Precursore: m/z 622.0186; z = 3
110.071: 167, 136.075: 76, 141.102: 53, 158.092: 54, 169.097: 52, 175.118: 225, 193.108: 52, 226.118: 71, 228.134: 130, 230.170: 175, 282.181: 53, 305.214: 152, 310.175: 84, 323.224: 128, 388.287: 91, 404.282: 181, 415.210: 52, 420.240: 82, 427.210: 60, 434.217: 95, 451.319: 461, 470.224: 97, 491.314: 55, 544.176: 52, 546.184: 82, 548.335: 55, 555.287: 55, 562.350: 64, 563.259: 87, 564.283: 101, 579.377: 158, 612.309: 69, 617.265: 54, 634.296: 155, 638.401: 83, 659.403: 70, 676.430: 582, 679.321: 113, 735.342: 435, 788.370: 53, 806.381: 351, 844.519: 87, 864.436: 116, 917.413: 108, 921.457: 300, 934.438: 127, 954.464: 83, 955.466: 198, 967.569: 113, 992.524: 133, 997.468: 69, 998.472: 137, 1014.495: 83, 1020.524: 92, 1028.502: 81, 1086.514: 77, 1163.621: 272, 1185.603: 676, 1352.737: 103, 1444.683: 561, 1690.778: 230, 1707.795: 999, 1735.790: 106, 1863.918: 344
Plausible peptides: {"(tmtpro)-VSGSGGDGVPAPQK(tmtpro)": "99%"}
Chemical formula: C68[13C]14H136N18[15N]4O26
Calculated monoisotopic mass: 1863.0347 Da
Precursor mass error: -0.4 ppm
Intensity explained: 24%
Cleavages seen: 9 of 13
Order taken from the database: S4-D7, P10-A11
Annotation: cleaved tag (305.214) | b1 (404.282) | y1 (451.319) | b2 (491.314) | b3 (548.335) | y2-NH3 (562.350) | y2 (579.377) | y3-NH3 (659.403) | y3 (676.430) | y5 (844.519) | b7 (864.436) | b8 (921.457) | a9 (992.524) | b9 (1020.524)

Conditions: In terms of species, the sample is from Mus musculus. Sample details: material: chondrocytes; extract: total protein (unenriched); fraction: 03. The protease used was trypsin. Instrument: Orbitrap Fusion Lumos.